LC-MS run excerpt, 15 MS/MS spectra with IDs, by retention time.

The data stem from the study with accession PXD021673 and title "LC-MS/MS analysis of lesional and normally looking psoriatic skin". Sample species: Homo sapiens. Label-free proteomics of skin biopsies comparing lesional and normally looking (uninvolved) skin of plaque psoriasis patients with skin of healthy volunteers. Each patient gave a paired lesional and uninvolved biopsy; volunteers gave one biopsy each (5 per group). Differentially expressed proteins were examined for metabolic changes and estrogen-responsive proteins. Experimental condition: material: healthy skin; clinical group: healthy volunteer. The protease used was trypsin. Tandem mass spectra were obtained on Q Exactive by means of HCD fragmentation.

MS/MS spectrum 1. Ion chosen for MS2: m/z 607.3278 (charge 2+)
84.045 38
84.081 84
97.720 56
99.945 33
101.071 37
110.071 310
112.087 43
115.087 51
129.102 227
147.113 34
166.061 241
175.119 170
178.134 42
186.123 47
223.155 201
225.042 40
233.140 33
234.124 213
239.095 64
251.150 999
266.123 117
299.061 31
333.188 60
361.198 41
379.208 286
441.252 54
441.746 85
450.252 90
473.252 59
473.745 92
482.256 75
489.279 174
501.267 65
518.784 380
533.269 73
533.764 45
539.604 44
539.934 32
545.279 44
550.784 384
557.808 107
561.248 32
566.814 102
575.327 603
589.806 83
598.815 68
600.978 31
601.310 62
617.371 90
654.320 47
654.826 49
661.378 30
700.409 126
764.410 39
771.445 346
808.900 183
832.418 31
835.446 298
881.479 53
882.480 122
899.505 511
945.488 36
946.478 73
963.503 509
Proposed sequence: LHQAM[Oxidation]KGVGTR, 99%
Intensity explained: 72%
Backbone bonds with an ion: 8 of 10
Taxon: Homo sapiens
Residues whose order the peaks leave open: G7-V8, G9-T10
Peak annotations: Q-NH3 immonium 84.05; K-NH3 immonium 84.08; Q immonium 101.07; H immonium 110.07; R-NH3 immonium 112.09; y1 175.12; internal KG 186.12; a2 223.16; b2-H2O 233.14; b2 251.15; internal HQ 266.12; y3 333.19; b3-H2O 361.20; b3 379.21; y9-H2O++ 473.25; y9-NH3++ 473.75; y9++ 482.26; y5 489.28; y10-CH4SO++ 518.78; y10++ 550.78; parent-CH4SO++ 575.33; parent-NH3++ 598.82; y6 617.37; b6-CH4SO 661.38; y7-CH4SO 700.41; y7 764.41; y8-CH4SO 771.45; y8 835.45; y9-CH4SO 899.51; y9-H2O 945.49; y9-NH3 946.48; y9 963.50

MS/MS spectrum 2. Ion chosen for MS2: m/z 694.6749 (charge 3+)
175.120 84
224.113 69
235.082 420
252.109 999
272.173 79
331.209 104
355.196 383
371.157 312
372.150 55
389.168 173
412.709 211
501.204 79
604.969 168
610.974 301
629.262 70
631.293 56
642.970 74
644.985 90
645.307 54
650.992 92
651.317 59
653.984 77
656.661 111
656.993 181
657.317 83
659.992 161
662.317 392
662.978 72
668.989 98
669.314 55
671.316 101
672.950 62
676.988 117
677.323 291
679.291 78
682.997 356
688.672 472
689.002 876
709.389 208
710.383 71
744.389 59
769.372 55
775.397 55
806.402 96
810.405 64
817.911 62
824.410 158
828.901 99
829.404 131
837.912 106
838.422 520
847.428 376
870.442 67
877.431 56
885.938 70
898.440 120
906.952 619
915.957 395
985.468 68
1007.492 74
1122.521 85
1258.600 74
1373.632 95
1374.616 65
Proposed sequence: NHHGSAQEQLRDGSRHPR, 90%
Intensity explained: 64%
Backbone bonds with an ion: 8 of 17
Taxon: Homo sapiens
Residues whose order the peaks leave open: G4-S5, A6-R11, G13-H16
Peak annotations: y1 175.12; a2 224.11; b2-NH3 235.08; b2 252.11; y2 272.17; y6++ 355.20; b3-H2O 371.16; b3 389.17; y7++ 412.71; y16+++ 610.97; y17+++ 656.66; y17+++ M+1 656.99; parent-H2O+++ 688.67; parent-NH3+++ 689.00; y6 709.39; y13++ 775.40; y7-H2O 806.40; y14-NH3++ 810.41; y7 824.41; y15-H2O++ 838.42; y15++ 847.43; y16-H2O++ 906.95; y16++ 915.96; b11 1258.60; b12 1373.63

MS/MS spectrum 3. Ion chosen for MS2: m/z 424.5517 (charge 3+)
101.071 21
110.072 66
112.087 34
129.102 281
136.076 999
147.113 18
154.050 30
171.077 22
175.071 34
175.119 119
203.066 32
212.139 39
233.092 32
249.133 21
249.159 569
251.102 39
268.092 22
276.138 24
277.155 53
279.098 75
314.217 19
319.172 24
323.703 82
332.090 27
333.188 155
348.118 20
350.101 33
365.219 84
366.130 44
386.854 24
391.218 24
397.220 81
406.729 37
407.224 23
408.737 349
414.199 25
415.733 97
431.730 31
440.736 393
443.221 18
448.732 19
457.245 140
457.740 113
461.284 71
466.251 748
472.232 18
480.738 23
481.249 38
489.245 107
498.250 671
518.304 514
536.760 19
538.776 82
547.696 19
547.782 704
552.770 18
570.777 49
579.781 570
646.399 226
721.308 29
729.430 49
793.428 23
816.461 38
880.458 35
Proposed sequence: LYDSM[Oxidation]KGKGTR, 99%
Intensity explained: 84%
Backbone bonds with an ion: 9 of 10
Residues whose order the peaks leave open: G9-T10
Peak annotations: R-NH3 immonium 112.09; Y immonium 136.08; internal DS-CO 175.07; y1 175.12; internal DS 203.07; a2 249.16; internal YD-CO 251.10; internal M[Oxidation]K 276.14; b2 277.16; internal YD 279.10; internal KGK 314.22; y6++ 323.70; internal DSM[Oxidation]-H2O 332.09; y3 333.19; internal YDS-H2O 348.12; internal DSM[Oxidation] 350.10; y7-CH4SO++ 365.22; internal YDS 366.13; y10+++ 386.85; y7++ 397.22; y8-CH4SO++ 408.74; y8-H2O++ 431.73; y8++ 440.74; y4 461.28; y9-CH4SO++ 466.25; y9-H2O++ 489.25; y9++ 498.25; y5 518.30; y10-CH4SO++ 547.78; y10-H2O++ 570.78; y10++ 579.78; y6 646.40; y7-CH4SO 729.43; y7 793.43; y8 880.46

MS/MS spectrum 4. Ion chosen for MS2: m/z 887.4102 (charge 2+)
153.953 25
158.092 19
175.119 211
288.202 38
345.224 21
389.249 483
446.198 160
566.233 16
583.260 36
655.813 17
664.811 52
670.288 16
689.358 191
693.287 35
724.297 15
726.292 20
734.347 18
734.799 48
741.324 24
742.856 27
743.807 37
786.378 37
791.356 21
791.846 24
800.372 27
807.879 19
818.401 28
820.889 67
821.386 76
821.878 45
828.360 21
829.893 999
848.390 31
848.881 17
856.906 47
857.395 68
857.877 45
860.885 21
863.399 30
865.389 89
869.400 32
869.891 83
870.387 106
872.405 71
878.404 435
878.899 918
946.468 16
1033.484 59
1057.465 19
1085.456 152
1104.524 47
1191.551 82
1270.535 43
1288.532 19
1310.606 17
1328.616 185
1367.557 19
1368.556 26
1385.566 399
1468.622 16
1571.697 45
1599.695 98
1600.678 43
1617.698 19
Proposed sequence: DSSRHSASQEGQDTIR, 99%
Intensity explained: 85%
Backbone bonds with an ion: 14 of 15
Taxon: Homo sapiens
Residues whose order the peaks leave open: G11-Q12
Peak annotations: y1-NH3 158.09; y1 175.12; y2 288.20; y3 389.25; b4 446.20; b5-NH3 566.23; b5 583.26; y12-H2O++ 655.81; y12++ 664.81; b6 670.29; y6 689.36; b13++ 693.29; b7-NH3 724.30; y13-NH3++ 734.35; b14-H2O++ 734.80; b7 741.32; y13++ 742.86; b14++ 743.81; y14++ 786.38; b15-NH3++ 791.85; y7 818.40; y15-H2O++ 820.89; y15-NH3++ 821.39; b8 828.36; y15++ 829.89; parent-H2O++ 878.40; parent-NH3++ 878.90; y9 1033.48; a10 1057.47; b10 1085.46; y10 1104.52; y11 1191.55; b12 1270.54; y12-H2O 1310.61; y12 1328.62; b13-H2O 1367.56; b13-H2O M+1 1368.56; b13 1385.57; a15 1571.70; b15 1599.70

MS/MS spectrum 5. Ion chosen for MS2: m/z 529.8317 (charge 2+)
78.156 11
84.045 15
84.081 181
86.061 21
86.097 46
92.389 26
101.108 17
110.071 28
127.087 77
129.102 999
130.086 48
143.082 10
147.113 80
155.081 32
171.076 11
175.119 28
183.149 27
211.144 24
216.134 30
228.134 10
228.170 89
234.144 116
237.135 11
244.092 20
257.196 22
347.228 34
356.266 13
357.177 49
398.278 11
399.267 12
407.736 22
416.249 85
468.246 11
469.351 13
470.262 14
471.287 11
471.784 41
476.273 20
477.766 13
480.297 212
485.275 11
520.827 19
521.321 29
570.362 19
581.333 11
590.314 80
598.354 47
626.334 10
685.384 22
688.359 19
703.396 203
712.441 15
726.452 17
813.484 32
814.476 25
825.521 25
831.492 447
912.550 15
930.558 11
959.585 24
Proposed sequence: VKKLNEISK, 99%
Intensity explained: 87%
Backbone bonds with an ion: 8 of 8
Taxon: Homo sapiens
Residues whose order the peaks leave open: none
Peak annotations: E-H2O immonium 84.05; K-NH3 immonium 84.08; L/I immonium 86.10; K immonium 101.11; y1-H2O 129.10; y1-NH3 130.09; y1 147.11; b2-NH3 211.14; y2-H2O 216.13; internal LN 228.13; b2 228.17; y2 234.14; internal NE 244.09; internal KK 257.20; y3 347.23; b3 356.27; internal LNE 357.18; y7-NH3++ 407.74; y7++ 416.25; b4 469.35; internal LNEI 470.26; y8-H2O++ 471.29; y8-NH3++ 471.78; y4 476.27; y8++ 480.30; internal KLNE 485.28; parent-H2O++ 520.83; parent-NH3++ 521.32; y5 590.31; y6-H2O 685.38; y6 703.40; b6 712.44; y7-H2O 813.48; b7 825.52; y7 831.49; b8 912.55; y8 959.59

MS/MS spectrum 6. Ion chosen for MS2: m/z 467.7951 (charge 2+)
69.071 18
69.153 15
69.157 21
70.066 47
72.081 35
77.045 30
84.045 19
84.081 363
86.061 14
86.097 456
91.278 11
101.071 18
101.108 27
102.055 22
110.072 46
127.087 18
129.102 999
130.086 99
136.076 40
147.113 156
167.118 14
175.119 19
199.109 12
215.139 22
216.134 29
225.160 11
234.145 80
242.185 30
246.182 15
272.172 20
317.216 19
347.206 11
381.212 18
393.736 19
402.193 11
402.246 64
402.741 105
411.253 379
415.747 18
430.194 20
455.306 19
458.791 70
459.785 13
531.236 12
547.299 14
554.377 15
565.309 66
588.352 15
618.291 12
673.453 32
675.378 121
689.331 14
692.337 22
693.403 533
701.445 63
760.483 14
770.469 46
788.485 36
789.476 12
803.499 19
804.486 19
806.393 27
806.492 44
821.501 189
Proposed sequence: IKGRVFSK, 99%
Intensity explained: 81%
Backbone bonds with an ion: 6 of 7
Taxon: Homo sapiens
Residues whose order the peaks leave open: G3-R4
Peak annotations: V immonium 72.08; K-NH3 immonium 84.08; L/I immonium 86.10; K immonium 101.11; y1-H2O 129.10; y1-NH3 130.09; y1 147.11; y2-H2O 216.13; b2-NH3 225.16; y2 234.15; b2 242.19; y6++ 347.21; y3 381.21; y7-H2O++ 402.25; y7-NH3++ 402.74; y7++ 411.25; b4 455.31; parent-H2O++ 458.79; b5 554.38; a6 673.45; y6 693.40; b6 701.45; a7 760.48; b7-H2O 770.47; b7 788.49; y7 821.50

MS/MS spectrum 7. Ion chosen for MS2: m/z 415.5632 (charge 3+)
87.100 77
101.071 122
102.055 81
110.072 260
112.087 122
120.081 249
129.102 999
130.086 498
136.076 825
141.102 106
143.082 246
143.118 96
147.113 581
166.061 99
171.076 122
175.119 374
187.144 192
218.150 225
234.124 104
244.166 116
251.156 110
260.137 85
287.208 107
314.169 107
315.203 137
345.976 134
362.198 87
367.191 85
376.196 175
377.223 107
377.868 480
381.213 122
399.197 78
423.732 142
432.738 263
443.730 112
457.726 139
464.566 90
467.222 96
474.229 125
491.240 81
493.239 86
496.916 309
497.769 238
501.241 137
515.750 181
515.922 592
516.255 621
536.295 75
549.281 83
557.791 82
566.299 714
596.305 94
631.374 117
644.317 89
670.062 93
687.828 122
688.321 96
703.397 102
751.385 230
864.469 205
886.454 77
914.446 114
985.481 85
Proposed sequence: LHRLESQYAK, 99%
Intensity explained: 48%
Backbone bonds with an ion: 6 of 9
Taxon: Homo sapiens
Residues whose order the peaks leave open: R3-E5, S6-Q7
Peak annotations: Q immonium 101.07; E immonium 102.06; H immonium 110.07; R-NH3 immonium 112.09; y1-H2O 129.10; y1-NH3 130.09; Y immonium 136.08; y1 147.11; y2 218.15; y9+++ 377.87; y3 381.21; b7-H2O++ 423.73; b7++ 432.74; y8++ 497.77; internal HRLE 536.30; y9-NH3++ 557.79; y9++ 566.30; y5 596.31; b7 864.47

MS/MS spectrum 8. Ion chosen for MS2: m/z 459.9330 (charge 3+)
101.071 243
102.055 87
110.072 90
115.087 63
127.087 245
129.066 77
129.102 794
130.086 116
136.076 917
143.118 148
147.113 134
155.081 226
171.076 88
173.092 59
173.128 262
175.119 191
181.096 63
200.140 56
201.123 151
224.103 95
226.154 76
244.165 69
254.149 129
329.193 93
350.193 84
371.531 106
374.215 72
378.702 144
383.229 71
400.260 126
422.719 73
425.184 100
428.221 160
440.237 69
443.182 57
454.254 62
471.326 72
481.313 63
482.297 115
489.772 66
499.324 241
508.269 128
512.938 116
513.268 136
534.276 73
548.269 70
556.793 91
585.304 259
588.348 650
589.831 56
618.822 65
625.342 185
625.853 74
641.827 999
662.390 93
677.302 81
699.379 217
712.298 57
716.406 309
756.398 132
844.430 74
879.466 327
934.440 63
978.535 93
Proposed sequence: KATVVYQGERVK, 99%
Intensity explained: 50%
Backbone bonds with an ion: 7 of 11
Taxon: Homo sapiens
Residues whose order the peaks leave open: T3-V4, G8-V11
Peak annotations: Q immonium 101.07; E immonium 102.06; y1-H2O 129.10; y1-NH3 130.09; Y immonium 136.08; y1 147.11; b2 200.14; y6-NH3++ 350.19; b4-NH3 383.23; b4 400.26; y7++ 440.24; parent-NH3+++ 454.25; a5 471.33; b5-H2O 481.31; b5-NH3 482.30; y8++ 489.77; b5 499.32; y5 588.35; y10++ 589.83; y11++ 625.34; b6 662.39; y6-NH3 699.38; y6 716.41; y7 879.47; y8 978.54

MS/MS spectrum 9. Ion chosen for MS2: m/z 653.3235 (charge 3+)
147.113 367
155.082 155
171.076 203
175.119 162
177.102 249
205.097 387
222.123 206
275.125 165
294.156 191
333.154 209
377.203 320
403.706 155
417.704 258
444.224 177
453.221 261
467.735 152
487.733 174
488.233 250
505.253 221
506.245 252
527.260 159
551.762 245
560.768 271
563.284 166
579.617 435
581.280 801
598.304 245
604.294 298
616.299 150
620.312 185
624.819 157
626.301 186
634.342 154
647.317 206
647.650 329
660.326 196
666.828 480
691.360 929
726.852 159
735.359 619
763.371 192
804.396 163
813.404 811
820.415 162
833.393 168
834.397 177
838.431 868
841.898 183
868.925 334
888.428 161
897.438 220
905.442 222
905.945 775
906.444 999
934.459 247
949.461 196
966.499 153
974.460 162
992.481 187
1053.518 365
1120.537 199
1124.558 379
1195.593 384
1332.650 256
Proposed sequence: FGQGVHHAASQFGKETEK, 99%
Intensity explained: 79%
Backbone bonds with an ion: 16 of 17
Taxon: Homo sapiens
Residues whose order the peaks leave open: G4-V5
Peak annotations: y1 147.11; a2 177.10; b2 205.10; internal HH 275.13; internal GVH 294.16; b3 333.15; y3 377.20; b8++ 417.70; b9-H2O++ 444.22; b9++ 453.22; b10-H2O++ 487.73; y4-H2O 488.23; y4 506.25; y9++ 527.26; b11-H2O++ 551.76; b11++ 560.77; y11++ 598.30; y17+++ 604.29; b6 626.30; y5 634.34; parent-H2O+++ 647.32; parent-NH3+++ 647.65; y12++ 666.83; y6 691.36; b14++ 726.85; y13++ 735.36; b7 763.37; y15-H2O++ 804.40; y15++ 813.40; y7-H2O 820.42; b16-NH3++ 833.39; b8 834.40; y7 838.43; b16++ 841.90; y16-NH3++ 868.93; b9 905.44; y17++ 905.95; y17++ M+1 906.44; y8-NH3 949.46; y8 966.50; b10-H2O 974.46; b10 992.48; y9 1053.52; b11 1120.54; y10 1124.56; y11 1195.59; y12 1332.65

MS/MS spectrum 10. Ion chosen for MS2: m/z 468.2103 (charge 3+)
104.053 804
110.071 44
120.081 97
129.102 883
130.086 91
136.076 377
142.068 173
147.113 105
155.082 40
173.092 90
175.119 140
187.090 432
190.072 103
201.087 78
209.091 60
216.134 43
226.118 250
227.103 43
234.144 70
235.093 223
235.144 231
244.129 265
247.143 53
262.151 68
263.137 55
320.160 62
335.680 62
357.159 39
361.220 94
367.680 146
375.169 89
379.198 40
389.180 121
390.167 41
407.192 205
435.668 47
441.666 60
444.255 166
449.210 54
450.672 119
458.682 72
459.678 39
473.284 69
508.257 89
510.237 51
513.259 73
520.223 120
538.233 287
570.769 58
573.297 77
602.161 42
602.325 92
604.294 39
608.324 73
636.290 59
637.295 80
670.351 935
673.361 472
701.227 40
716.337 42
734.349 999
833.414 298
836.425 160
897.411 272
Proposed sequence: MMDKYPEM[Oxidation]VSR, 99%
Intensity explained: 54%
Backbone bonds with an ion: 10 of 10
Taxon: Homo sapiens
Residues whose order the peaks leave open: none
Peak annotations: M immonium 104.05; Y immonium 136.08; y1 175.12; a2 235.09; y2 262.15; y6-CH4SO++ 335.68; y3 361.22; y6++ 367.68; internal MDK 375.17; internal YPE 390.17; internal DKY 407.19; y4-CH4SO 444.26; y7++ 449.21; y4 508.26; y8++ 513.26; internal MDKY 538.23; y9++ 570.77; y5-CH4SO 573.30; y10-CH4SO++ 604.29; y10++ 636.29; y5 637.30; y6-CH4SO 670.35; y6-H2O 716.34; y6 734.35; y7-CH4SO 833.41; y7 897.41

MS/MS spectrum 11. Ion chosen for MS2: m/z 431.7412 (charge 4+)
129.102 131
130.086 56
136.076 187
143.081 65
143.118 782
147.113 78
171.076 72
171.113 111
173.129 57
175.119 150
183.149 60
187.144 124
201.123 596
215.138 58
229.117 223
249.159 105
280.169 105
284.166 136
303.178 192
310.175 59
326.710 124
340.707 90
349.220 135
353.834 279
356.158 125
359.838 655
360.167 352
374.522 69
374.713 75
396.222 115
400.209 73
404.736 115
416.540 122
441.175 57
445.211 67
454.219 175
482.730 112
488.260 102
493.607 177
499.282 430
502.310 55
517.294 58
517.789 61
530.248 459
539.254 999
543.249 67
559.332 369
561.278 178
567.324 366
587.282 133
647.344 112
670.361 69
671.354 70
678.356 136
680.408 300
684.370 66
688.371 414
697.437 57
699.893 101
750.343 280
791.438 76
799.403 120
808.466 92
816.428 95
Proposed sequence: VEPLRAELQEGARQK, 99%
Intensity explained: 33%
Backbone bonds with an ion: 8 of 14
Taxon: Homo sapiens
Residues whose order the peaks leave open: V1-E2, L4-L8, R13-Q14
Peak annotations: y1-H2O 129.10; y1-NH3 130.09; y1 147.11; a2 201.12; b2 229.12; y5++ 280.17; y13++++ 374.71; y7-NH3++ 400.21; y13+++ 499.28; y4 502.31; y5 559.33; internal PLRAE 567.32; b12++ 647.34; y6-H2O 670.36; internal PLRAEL 680.41; y6 688.37; y12++ 699.89; y7-NH3 799.40; y7 816.43

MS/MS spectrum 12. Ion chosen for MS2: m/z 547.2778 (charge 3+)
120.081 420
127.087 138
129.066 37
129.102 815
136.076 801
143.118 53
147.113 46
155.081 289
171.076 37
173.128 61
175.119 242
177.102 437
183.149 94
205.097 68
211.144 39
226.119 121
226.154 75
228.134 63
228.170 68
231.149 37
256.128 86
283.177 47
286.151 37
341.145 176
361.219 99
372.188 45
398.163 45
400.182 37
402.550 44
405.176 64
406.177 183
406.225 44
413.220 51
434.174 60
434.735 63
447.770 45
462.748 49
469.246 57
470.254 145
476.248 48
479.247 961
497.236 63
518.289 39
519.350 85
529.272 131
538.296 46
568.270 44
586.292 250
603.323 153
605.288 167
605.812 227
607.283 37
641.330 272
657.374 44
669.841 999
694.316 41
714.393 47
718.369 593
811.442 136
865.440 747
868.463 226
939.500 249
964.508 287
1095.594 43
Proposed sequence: GFPGADGVAGPKGPAGER, 99%
Intensity explained: 59%
Backbone bonds with an ion: 12 of 17
Taxon: Homo sapiens
Residues whose order the peaks leave open: G1-F2, G7-V8, P14-E17
Peak annotations: F immonium 120.08; internal PG-CO 127.09; internal GA 129.07; internal PG 155.08; y1 175.12; a2 177.10; b2 205.10; internal PGA 226.12; internal PK 226.15; internal GVA 228.13; internal GPK 283.18; y2-H2O 286.15; internal PGAD 341.15; internal PGADG 398.16; y8++ 406.23; y9++ 434.74; y10++ 470.25; y16+++ 479.25; internal PGADGV 497.24; y5 529.27; y6 586.29; y13++ 605.81; y14++ 641.33; y15++ 669.84; y7 714.39; y16++ 718.37; y8 811.44; y9 868.46; y10 939.50; y12 1095.59

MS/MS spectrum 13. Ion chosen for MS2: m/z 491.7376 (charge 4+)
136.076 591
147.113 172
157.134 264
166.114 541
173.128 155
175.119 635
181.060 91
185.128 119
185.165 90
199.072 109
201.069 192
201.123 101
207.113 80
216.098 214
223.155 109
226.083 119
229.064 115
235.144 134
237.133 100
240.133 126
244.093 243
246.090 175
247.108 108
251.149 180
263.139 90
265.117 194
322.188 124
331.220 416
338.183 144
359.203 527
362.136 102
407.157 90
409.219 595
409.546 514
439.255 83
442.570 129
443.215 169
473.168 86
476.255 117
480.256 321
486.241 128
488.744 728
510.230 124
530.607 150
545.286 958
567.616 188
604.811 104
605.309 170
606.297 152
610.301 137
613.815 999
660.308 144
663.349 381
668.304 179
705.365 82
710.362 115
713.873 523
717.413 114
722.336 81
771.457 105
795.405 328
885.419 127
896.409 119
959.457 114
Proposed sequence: MNEYTVHLGSDTLGDRR, 99%
Intensity explained: 69%
Backbone bonds with an ion: 10 of 16
Taxon: Homo sapiens
Residues whose order the peaks leave open: M1-N2, G9-D11, T12-D15
Peak annotations: Y immonium 136.08; y2++ 166.11; internal TV-CO 173.13; y1 175.12; internal TV 201.12; internal NE-CO 216.10; internal HL-CO 223.16; internal NE-H2O 226.08; b2-NH3 229.06; internal VH 237.13; internal NE 244.09; b2 246.09; internal YT-H2O 247.11; internal HL 251.15; internal YT 265.12; y2 331.22; internal TVH 338.18; y6++ 359.20; internal NEY 407.16; y11+++ 409.55; y12+++ 442.57; y13+++ 476.26; y4-NH3 486.24; y9++ 488.74; y14+++ 530.61; y10++ 545.29; y11-H2O++ 604.81; y11++ 613.82; y12++ 663.35; y13-NH3++ 705.37; y13++ 713.87; b13-H2O++ 722.34; y14++ 795.41; y9-NH3 959.46

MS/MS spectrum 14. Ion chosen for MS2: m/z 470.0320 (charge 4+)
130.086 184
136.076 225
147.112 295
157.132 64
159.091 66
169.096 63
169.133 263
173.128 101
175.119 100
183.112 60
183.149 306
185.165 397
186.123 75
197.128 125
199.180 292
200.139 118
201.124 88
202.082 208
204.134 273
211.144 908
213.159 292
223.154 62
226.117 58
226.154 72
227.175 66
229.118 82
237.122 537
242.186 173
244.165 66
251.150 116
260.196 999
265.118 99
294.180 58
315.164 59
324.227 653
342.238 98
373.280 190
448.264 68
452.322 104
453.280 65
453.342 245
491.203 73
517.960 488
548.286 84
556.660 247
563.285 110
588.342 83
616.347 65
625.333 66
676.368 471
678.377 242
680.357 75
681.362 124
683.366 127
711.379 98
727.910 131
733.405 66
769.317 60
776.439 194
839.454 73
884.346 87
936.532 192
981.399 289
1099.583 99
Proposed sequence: VLIPVKQYPKFNFVGK, 99%
Intensity explained: 34%
Backbone bonds with an ion: 9 of 15
Residues whose order the peaks leave open: V1-L2, K6-Q7, P9-K10, F11-V14
Peak annotations: y1-NH3 130.09; Y immonium 136.08; y1 147.11; a2 185.17; y2-H2O 186.12; y2 204.13; b2 213.16; internal LIP 324.23; internal PVKQ 453.28; y13+++ 517.96; internal PVKQY 616.35; y11++ 678.38; y6 711.38; y12++ 727.91; internal PKFNFV 733.41; y13++ 776.44; y8 936.53; y9 1099.58

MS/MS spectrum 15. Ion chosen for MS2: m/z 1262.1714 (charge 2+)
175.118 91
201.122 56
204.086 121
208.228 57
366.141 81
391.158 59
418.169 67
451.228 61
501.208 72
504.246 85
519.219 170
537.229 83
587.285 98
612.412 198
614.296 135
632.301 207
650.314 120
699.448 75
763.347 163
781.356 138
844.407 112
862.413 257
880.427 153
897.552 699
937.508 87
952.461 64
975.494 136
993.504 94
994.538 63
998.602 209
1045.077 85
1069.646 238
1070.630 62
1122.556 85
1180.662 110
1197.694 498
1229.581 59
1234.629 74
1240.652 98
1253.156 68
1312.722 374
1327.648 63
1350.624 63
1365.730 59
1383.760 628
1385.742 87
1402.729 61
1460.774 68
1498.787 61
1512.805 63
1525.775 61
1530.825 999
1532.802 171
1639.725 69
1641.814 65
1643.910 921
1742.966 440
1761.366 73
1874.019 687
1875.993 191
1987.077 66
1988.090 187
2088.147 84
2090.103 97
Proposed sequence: GAGSYTIMVLFADQATPTSPIRVK, 99%
Intensity explained: 74%
Backbone bonds with an ion: 14 of 23
Taxon: Homo sapiens
Residues whose order the peaks leave open: G1-Y5, P17-T18, P20-K24
Peak annotations: b5-H2O 418.17; b6-H2O 519.22; b6 537.23; y5 612.41; b7-H2O 632.30; b7 650.31; y6 699.45; b8-H2O 763.35; b8 781.36; b9-H2O 862.41; b9 880.43; y8 897.55; y17++ 937.51; b10-H2O 975.49; b10 993.50; y9 998.60; y10 1069.65; b11-H2O 1122.56; y11-NH3 1180.66; y11 1197.69; parent-H2O++ 1253.16; y12 1312.72; y13-H2O 1365.73; y13 1383.76; y14-H2O 1512.81; y14 1530.83; y15 1643.91; y16 1742.97; y17 1874.02; y18 1987.08; y19 2088.15